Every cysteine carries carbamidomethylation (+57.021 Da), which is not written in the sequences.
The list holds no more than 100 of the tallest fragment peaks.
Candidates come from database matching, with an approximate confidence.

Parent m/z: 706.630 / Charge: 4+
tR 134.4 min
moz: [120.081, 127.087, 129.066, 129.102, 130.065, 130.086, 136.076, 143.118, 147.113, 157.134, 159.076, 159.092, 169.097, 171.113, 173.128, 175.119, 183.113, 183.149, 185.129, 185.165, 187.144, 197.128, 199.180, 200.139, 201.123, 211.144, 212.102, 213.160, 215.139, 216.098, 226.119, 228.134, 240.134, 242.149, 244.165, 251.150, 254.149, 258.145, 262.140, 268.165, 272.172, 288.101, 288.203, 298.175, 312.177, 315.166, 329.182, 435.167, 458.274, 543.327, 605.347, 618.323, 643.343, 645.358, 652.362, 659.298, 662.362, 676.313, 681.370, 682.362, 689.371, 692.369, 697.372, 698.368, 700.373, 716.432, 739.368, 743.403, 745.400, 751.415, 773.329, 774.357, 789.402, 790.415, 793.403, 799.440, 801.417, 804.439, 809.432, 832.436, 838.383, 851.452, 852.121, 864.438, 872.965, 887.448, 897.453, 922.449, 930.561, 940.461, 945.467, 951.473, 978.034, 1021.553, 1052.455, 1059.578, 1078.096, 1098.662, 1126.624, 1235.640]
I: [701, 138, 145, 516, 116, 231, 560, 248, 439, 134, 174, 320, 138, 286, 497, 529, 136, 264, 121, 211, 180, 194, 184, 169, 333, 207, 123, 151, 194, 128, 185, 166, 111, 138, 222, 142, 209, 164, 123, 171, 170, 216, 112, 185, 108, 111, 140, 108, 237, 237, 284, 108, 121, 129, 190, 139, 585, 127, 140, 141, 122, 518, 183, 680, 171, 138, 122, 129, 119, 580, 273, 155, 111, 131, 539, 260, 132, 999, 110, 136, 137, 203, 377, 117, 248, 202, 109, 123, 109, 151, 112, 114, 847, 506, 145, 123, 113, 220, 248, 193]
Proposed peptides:
* ASLGAGDPLSPLHPARPLQMAAEPISAR: highly likely, 90%
Intensity explained: 28%
From protein: Insulin gene enhancer protein ISL-1 (ISL1, P61371)
Order taken from the database: A1-S2, A5-D7, P11-L12, P14-A21, A22-E23, P24-A27
Peaks accounted for: y1 (175.119), y5 (543.327), y7 (743.403), y15++ (804.439), y16++ (872.965), y18++ (978.034), y18+++ (652.362), y19++ (1021.553), y19+++ (681.370), y20++ (1078.096), y21++ (1126.624), y21+++ (751.415), y24+++ (832.436), y25+++ (851.452), b2 (159.076), b4 (329.182), b3-H2O (254.149), a3 (244.165), internal-SLG-H2O (240.134), internal-LGA (242.149), internal-SLG (258.145), internal-PLS (298.175)

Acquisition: The analysed material came from Homo sapiens. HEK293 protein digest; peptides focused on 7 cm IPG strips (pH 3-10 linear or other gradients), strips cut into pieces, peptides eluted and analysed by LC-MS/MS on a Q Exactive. Sample conditions: run type: fraction series; strain: HEK293; material: cells; dose: 250 µg peptide; fraction: 06. Protease: trypsin. Fragmentation technique: HCD.